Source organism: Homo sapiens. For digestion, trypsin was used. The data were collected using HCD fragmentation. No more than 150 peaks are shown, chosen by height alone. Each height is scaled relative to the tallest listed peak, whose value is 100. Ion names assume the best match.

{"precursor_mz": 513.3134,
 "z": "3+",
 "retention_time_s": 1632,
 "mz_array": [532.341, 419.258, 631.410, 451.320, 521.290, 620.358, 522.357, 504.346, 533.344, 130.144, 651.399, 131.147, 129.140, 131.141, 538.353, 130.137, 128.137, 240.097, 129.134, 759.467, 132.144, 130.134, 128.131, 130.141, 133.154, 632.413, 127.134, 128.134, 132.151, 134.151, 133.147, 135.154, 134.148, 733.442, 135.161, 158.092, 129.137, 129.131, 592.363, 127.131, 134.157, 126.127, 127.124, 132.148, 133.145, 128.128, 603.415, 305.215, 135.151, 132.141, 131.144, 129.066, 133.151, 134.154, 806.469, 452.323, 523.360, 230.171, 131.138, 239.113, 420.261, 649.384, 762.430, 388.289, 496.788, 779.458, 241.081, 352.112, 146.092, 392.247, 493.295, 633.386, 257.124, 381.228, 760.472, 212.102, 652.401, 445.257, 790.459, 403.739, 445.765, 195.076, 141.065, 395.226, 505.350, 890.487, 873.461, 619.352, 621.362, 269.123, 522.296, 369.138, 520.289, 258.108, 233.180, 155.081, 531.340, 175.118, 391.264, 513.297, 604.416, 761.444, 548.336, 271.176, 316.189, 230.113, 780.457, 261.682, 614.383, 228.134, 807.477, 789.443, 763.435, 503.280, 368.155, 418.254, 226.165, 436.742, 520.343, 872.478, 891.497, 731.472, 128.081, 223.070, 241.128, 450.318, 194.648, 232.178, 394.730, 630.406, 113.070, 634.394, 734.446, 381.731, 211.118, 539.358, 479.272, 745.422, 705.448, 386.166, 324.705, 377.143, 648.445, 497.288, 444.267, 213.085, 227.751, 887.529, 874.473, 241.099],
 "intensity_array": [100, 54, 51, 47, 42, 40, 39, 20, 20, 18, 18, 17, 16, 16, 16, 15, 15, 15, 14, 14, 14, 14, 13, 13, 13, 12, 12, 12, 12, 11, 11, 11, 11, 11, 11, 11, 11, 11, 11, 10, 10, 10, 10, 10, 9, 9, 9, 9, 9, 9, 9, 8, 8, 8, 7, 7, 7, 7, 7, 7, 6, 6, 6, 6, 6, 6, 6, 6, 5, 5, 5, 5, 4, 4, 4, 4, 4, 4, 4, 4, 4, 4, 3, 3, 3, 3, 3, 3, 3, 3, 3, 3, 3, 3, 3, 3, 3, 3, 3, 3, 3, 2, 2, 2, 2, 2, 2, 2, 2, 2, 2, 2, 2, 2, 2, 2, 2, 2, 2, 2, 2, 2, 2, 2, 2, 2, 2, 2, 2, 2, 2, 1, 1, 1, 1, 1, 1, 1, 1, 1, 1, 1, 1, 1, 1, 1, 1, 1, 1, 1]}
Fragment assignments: 126.127 (tag reporter) | 127.124 (tag reporter) | 127.131 (tag reporter) | 127.134 (tag reporter) | 128.128 (tag reporter) | 128.131 (tag reporter) | 128.134 (tag reporter) | 128.137 (tag reporter) | 129.131 (tag reporter) | 129.134 (tag reporter) | 129.137 (tag reporter) | 129.140 (tag reporter) | 130.134 (tag reporter) | 130.137 (tag reporter) | 130.141 (tag reporter) | 130.144 (tag reporter) | 131.138 (tag reporter) | 131.141 (tag reporter) | 131.144 (tag reporter) | 131.147 (tag reporter) | 132.141 (tag reporter) | 132.144 (tag reporter) | 132.148 (tag reporter) | 132.151 (tag reporter) | 133.145 (tag reporter) | 133.147 (tag reporter) | 133.151 (tag reporter) | 133.154 (tag reporter) | 134.148 (tag reporter) | 134.151 (tag reporter) | 134.154 (tag reporter) | 134.157 (tag reporter) | 135.151 (tag reporter) | 135.154 (tag reporter) | 135.161 (tag reporter) | 226.165 (y1(2+)) | 228.134 (internal VQ) | 230.113 (internal QE-CO) | 240.097 (internal QE-H2O) | 241.099 (internal QE-H2O M+1) | 257.124 (internal QQ) | 258.108 (internal QE) | 261.682 (y2(2+)) | 305.215 (tag ion) | 368.155 (internal QQE-H2O) | 381.228 (y4-H2O(2+)) | 381.731 (y4-H2O(2+) M+1) | 386.166 (internal QQE) | 391.264 (a1) | 419.258 (b1) | 420.261 (b1 M+1) | 445.257 (y5-H2O(2+)) | 451.320 (y1) | 452.323 (y1 M+1) | 504.346 (a2) | 505.350 (a2 M+1) | 522.357 (y2) | 523.360 (y2 M+1) | 532.341 (b2) | 533.344 (b2 M+1) | 603.415 (a3) | 604.416 (a3 M+1) | 614.383 (b3-NH3) | 631.410 (b3) | 632.413 (b3 M+1) | 633.386 (y3-H2O) | 634.394 (y3-H2O M+1) | 651.399 (y3) | 652.401 (y3 M+1) | 731.472 (a4) | 759.467 (b4) | 760.472 (b4 M+1) | 761.444 (y4-H2O) | 762.430 (y4-NH3) | 763.435 (y4-NH3 M+1) | 779.458 (y4) | 780.457 (y4 M+1) | 887.529 (b5) | 890.487 (y5-NH3) | 891.497 (y5-NH3 M+1)
Interpretation: [TMTpro]-NLVQQEAK[TMTpro]
How sure: 99%
Mods: a TMTpro tag on the N-terminus and a TMTpro tag on K8
Calculated monoisotopic mass: 1536.9121 Da
Precursor mass error: +4.1 ppm
Explained intensity: 74%
Cleavages seen: 7 of 7
Observed mass: 1536.918 Da
Stretches of unproven order: none